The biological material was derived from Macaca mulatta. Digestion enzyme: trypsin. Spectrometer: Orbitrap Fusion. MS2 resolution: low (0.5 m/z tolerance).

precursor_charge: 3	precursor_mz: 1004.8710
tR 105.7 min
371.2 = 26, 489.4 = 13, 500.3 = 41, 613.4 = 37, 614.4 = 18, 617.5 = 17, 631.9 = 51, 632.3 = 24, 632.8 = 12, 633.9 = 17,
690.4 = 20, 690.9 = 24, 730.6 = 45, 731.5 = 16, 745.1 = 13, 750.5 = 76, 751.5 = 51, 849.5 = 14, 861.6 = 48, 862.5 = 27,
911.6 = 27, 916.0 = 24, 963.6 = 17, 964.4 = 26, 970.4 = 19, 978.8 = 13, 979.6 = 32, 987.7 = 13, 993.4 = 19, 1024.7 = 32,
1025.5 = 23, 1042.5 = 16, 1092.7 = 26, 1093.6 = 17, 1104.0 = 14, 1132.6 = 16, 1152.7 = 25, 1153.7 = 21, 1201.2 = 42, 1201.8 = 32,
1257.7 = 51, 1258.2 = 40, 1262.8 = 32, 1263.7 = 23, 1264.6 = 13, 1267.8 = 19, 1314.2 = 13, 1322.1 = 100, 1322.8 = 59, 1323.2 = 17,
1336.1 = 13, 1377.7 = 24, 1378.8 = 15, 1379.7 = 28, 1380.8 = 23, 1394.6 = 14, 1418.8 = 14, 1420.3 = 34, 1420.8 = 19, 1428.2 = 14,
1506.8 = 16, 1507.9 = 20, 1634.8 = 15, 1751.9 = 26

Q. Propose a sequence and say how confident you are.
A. {"(+304.21)-AIQIMYQNLQQDGLENVHLEPVR": "near certain"}

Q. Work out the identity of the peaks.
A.
y3 371.2
y4 500.3
y5 613.4
y6 750.5
y7 849.5
y8 963.6
y9 1092.7
y11^2+ 631.9
y12 1377.7
b2 489.4
b3 617.5
b4 730.6
b5 861.6
b6 1024.7
b7 1152.7
b8^2+ 633.9
b9 1379.7
b10 1507.9
b20^2+ 1322.1
y21^2+ or y11 1262.8
y5 13C 614.4
b4 13C 731.5
b5 13C 862.5
y9 13C 1093.6
b7 13C 1153.7
y12 13C 1378.8
b9 13C 1380.8